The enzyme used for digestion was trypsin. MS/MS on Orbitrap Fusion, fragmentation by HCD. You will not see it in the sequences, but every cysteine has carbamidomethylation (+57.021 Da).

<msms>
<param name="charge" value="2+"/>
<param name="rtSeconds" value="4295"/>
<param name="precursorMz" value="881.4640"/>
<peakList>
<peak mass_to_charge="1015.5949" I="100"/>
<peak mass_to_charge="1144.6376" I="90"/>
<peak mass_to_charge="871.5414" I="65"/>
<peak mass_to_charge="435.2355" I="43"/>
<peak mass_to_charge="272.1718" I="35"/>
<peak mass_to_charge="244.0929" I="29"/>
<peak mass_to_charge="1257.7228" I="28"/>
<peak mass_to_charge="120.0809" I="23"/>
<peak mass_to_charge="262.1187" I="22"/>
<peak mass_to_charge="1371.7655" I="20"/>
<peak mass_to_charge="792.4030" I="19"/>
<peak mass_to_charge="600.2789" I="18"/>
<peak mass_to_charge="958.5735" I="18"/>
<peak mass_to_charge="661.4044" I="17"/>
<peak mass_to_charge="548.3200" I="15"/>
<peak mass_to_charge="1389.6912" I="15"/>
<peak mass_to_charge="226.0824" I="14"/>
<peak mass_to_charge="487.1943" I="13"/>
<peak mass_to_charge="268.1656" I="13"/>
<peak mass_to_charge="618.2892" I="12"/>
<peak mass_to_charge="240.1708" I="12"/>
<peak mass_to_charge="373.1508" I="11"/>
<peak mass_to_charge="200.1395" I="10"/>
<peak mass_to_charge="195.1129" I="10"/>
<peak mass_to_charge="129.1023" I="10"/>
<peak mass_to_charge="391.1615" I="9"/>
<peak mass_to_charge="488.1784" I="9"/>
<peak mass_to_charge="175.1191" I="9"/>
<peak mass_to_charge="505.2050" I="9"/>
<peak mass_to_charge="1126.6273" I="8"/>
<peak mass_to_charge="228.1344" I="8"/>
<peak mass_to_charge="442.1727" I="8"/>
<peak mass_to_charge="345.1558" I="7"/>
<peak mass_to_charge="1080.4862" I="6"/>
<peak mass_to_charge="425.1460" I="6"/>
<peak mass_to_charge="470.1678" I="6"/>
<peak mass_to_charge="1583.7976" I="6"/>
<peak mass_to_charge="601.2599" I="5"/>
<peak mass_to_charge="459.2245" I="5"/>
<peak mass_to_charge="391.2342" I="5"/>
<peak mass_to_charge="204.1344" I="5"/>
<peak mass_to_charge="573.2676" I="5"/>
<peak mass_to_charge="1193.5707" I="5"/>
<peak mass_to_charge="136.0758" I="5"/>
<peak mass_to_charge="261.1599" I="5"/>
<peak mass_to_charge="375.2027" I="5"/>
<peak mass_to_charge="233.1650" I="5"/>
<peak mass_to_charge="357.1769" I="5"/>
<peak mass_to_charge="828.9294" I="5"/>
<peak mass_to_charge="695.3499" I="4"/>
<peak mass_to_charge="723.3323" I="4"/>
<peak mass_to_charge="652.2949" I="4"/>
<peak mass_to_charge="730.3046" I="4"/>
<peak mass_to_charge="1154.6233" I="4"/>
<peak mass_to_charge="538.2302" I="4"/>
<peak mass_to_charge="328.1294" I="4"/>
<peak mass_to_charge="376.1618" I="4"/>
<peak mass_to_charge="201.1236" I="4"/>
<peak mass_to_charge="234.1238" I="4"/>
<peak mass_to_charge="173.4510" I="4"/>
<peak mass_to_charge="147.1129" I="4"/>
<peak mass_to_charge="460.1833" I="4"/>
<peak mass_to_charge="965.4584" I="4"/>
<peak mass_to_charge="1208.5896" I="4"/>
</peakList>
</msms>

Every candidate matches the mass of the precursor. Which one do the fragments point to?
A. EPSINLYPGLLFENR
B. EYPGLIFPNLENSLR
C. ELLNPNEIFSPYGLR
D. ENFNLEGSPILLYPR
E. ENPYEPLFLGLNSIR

D
Matched b and y ions: 1 for A, 1 for B, 1 for C, 15 for D and 3 for E.

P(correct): 0.99
Labelled peaks: 120.08: Imm-F; 136.08: Imm-Y; 175.12: y1; 200.14: int(NL-CO); 226.08: b2-H2O; 228.13: int(NL); 234.12: int(NF-CO); 244.09: b2; 262.12: int(NF); 272.17: y2; 357.18: int(NLE); 373.15: b3-H2O; 375.20: int(FNL); 376.16: int(NFN); 391.16: b3; 435.24: y3; 487.19: b4-H2O; 488.18: b4-NH3; 505.21: b4; 548.32: y4; 600.28: b5-H2O; 601.26: b5-NH3; 618.29: b5; 661.40: y5; 730.30: b6-NH3; 871.54: y7; 958.57: y8; 1015.59: y9; 1126.63: y10-H2O; 1144.64: y10; 1257.72: y11; 1371.77: y12